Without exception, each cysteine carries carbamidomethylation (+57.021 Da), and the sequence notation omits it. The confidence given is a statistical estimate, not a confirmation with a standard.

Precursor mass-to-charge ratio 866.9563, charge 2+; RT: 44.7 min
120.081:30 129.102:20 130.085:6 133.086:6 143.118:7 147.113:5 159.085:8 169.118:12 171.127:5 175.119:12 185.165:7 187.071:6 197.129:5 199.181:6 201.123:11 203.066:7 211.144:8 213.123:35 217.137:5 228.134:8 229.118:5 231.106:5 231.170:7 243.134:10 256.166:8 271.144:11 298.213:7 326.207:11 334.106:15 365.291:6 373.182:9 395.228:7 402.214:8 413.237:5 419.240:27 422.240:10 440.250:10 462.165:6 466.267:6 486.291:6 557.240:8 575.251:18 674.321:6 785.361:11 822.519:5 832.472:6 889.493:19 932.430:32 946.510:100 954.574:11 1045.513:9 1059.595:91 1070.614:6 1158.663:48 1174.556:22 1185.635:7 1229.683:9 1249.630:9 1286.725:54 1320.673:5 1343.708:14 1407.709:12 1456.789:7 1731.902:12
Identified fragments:
m/z 175.119: y1+ +R
m/z 419.240: y3+ +PF
m/z 832.472: y7+
m/z 889.493: y8+ +G
m/z 946.510: y9+ +G
m/z 1059.595: y10+ +L
m/z 1158.663: y11+ +V
m/z 1286.725: y13+ +GA
m/z 203.066: b2+ +SD
m/z 334.106: b3+ +M
m/z 575.251: b6+ +IGA
m/z 674.321: b7+ +V
m/z 402.214: y3-NH3+
m/z 557.240: b6-H2O+
m/z 197.129: int VP
m/z 201.123: int SL
m/z 228.134: int LN
m/z 120.081: imm. F
Putative peptide: SDMIGAVLGGSLNVPFR
Chance of being right: 99%
Modifications: none
Formula: C76H125N21O23S
Calculated mass: 1731.8978 Da
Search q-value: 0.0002
From protein: GST N-terminal domain-containing protein (LOC112280458, A0A2K1KUA5)
Location: 84-100
Neutral mass: 1731.898 Da

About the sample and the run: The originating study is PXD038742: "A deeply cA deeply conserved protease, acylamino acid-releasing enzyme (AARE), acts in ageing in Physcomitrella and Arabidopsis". Sample details: organism: Physcomitrella patens. The proteins were cleaved with trypsin. The instrument was Q Exactive.